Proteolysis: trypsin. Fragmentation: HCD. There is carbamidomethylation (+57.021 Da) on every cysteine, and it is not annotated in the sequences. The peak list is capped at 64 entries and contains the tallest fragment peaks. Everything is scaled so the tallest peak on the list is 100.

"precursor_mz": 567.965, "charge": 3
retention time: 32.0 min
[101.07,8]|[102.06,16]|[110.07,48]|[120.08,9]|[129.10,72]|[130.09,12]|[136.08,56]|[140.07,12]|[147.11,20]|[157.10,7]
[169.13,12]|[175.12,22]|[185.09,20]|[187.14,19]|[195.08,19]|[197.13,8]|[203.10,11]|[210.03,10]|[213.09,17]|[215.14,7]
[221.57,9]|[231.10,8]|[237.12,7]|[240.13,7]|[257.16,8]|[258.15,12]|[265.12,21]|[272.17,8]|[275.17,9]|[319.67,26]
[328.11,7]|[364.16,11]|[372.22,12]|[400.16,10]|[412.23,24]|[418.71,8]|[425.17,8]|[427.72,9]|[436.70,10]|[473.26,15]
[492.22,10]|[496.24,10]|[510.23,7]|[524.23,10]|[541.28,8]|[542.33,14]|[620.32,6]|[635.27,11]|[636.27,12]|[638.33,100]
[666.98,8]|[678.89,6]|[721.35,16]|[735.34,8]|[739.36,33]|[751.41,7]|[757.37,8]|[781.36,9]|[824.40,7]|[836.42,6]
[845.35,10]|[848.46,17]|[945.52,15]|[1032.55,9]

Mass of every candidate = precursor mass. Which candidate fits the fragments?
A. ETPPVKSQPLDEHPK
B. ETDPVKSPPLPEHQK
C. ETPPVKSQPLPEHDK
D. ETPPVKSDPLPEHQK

The answer is B, ETDPVKSPPLPEHQK. Matches (b and y ions) = 2 for A, 15 for B, 2 for C and 10 for D.

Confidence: very high
Assigned peaks:
- immonium Q, 101.07
- a1, 102.06
- immonium H, 110.07
- y1-H2O, 129.10
- y1-NH3, 130.09
- y1, 147.11
- int. SP-CO, 157.10
- int. PV-CO, 169.13
- int. SP, 185.09
- int. PV, 197.13
- a2, 203.10
- b2-H2O, 213.09
- b2, 231.10
- y2-H2O, 257.16
- y2-NH3, 258.15
- y2, 275.17
- y5++, 319.67
- b3-H2O, 328.11
- int. PEH, 364.16
- y3, 412.23
- b8-H2O++, 418.71
- b4-H2O, 425.17
- b8++, 427.72
- y8++, 473.26
- int. PEHQ, 492.22
- b5-H2O, 524.23
- y4, 541.28
- y5-H2O, 620.32
- y5, 638.33
- y12++, 678.89
- b7-H2O, 739.36
- y6, 751.41
- b7, 757.37
- b8-H2O, 836.42
- y7, 848.46
- y8, 945.52
- y9, 1032.55